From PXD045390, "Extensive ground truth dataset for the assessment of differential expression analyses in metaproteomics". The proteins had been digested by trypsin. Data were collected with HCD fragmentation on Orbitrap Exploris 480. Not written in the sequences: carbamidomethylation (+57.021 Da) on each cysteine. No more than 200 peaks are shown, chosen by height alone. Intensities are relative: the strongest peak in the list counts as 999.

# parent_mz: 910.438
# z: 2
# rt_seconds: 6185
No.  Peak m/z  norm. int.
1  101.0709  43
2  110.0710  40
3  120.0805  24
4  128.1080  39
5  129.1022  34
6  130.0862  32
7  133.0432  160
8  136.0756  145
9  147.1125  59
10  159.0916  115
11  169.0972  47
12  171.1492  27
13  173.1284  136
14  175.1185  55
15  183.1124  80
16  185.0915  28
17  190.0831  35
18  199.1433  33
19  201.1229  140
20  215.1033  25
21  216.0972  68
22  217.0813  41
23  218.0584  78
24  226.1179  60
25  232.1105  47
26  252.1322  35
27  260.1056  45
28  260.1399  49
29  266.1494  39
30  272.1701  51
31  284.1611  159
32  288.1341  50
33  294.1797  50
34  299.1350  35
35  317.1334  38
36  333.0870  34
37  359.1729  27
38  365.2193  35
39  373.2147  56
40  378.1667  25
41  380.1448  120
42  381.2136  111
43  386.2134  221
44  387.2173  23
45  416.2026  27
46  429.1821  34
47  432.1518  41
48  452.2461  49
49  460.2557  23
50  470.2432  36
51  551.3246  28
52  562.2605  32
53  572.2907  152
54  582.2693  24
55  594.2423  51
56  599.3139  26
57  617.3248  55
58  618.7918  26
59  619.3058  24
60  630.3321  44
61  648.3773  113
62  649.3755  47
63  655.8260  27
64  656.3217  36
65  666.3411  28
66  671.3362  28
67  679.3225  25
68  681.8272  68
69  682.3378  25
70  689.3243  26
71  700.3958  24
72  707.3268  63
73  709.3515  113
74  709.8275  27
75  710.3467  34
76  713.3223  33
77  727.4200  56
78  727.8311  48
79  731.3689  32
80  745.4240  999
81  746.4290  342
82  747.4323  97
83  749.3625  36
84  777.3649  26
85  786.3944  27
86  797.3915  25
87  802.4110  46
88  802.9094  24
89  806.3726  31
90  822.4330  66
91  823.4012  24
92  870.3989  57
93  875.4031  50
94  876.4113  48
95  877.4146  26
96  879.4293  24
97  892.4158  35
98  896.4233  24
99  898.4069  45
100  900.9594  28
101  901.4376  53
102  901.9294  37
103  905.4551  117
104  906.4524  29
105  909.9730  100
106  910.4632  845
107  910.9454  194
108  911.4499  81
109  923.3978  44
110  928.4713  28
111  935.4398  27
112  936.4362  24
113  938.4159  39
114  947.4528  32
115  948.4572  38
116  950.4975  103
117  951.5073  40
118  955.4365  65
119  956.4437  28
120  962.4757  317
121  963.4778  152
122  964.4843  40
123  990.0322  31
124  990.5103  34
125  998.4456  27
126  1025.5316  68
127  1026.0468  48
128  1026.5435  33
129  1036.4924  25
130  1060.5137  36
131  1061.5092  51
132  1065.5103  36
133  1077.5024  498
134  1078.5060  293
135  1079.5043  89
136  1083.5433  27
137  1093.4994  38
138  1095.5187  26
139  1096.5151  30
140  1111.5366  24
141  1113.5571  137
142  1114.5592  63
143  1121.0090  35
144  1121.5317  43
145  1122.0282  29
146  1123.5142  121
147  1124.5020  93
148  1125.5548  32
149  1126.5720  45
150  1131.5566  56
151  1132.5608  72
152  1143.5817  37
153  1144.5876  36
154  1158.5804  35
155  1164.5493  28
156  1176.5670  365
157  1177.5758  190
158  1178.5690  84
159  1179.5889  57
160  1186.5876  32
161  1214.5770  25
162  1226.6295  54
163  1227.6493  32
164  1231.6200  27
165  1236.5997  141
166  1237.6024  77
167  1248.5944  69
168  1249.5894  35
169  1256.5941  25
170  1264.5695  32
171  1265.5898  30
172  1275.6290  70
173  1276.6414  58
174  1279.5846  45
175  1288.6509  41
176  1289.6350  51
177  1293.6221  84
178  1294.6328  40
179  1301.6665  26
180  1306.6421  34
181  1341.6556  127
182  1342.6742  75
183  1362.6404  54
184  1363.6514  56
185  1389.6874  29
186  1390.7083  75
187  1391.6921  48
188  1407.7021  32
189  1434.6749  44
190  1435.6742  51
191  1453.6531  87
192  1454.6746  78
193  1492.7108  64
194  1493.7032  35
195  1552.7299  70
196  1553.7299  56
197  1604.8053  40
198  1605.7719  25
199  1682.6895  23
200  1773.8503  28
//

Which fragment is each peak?
175.1185: y1+, 386.2134: y3+, 572.2907: y4+, 709.3515: y5+, 822.4330: y6+, 950.4975: y7+, 1113.5571: y8+, 1226.6295: y9+, 1341.6556: y10+, 671.3362: y10++, 802.4110: y12++, 217.0813: b2+, 380.1448: b3+, 594.2423: b5+, 707.3268: b6+, 870.3989: b7+, 998.4456: b8+, 1111.5366: b9+, 1248.5944: b10+, 1434.6749: b11+, 1096.5151: y8-NH3+, 689.3243: b6-H2O+, 1093.4994: b9-H2O+, 901.4376: prec-H2O++, 378.1667: internal DYV, 101.0709: Imm-Q, 110.0710: Imm-H, 136.0756: Imm-Y, 159.0916: Imm-W, 387.2173: y3+ M+1, 802.9094: y12++ M+1, 951.5073: y7+ M+1, 1114.5592: y8+ M+1, 1249.5894: b10+ M+1

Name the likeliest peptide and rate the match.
{"TDYVDLYQIHWPNR": "99%"}
Probable co-eluting peptide: VTTWGESHGPALGCVVDGCPPGLSFK [z=3] - 147.1125: y1+, 201.1229: b2+, 294.1797: y2+, 381.2136: y3+, 745.4240: y7+, 898.4069: b8+, 905.4551: y8+, 962.4757: y9+, 1077.5024: y10+, 1123.5142: b11+, 1176.5670: y11+, 1236.5997: b12+, 1293.6221: b13+, 1435.6742: y13+, 1453.6531: b14+, 1605.7719: y15+